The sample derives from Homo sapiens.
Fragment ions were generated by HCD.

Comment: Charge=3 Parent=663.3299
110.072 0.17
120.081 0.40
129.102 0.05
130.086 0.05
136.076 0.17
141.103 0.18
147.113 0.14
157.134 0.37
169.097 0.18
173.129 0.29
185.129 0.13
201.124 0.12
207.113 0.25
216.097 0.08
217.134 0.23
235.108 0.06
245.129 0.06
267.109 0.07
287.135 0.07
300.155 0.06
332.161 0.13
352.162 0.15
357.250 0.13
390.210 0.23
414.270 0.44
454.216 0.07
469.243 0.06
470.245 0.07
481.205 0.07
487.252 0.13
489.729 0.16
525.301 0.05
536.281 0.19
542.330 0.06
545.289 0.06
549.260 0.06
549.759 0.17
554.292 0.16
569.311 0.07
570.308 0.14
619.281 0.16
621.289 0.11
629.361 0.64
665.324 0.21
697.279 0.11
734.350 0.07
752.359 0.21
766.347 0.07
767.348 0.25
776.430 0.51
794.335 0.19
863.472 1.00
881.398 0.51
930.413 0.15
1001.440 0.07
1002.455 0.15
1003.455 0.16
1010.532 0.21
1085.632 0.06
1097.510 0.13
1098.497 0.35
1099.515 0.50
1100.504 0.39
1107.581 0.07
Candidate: ALDVHESEPFSFSQGPLK
Reliability: very high
Lower-ranked matches: -
PTMs: none; Formula: C90H134N22O29; Theoretical neutral mass: 1986.9687 Da; Cleavages seen: 13 of 17; Observed mass: 1986.968 Da; Residues whose order the peaks leave open: A1-L2, V4-H5, F10-S11, P16-L17
Labelled peaks: {"y1": 147.113, "y3": 357.250, "y4": 414.270, "y5": 542.330, "y6": 629.361, "y7": 776.430, "y9": 1010.532, "y10": 1107.581, "y10++": 554.292, "b2": 185.129, "b3": 300.155, "b5": 536.281, "b6": 665.324, "b7": 752.359, "b8": 881.398, "b9++": 489.729, "y1-H2O": 129.102, "y1-NH3": 130.086, "y5-NH3": 525.301, "y10-H2O++": 545.289, "b7-H2O": 734.350, "a2": 157.134, "internal FS-CO": 207.113, "internal SQ": 216.097, "internal PF-CO": 217.134, "internal FS": 235.108, "internal PF": 245.129, "internal HE": 267.109, "internal PFS": 332.161, "internal DVH": 352.162, "internal DVHE": 481.205, "Imm-H": 110.072, "Imm-F": 120.081}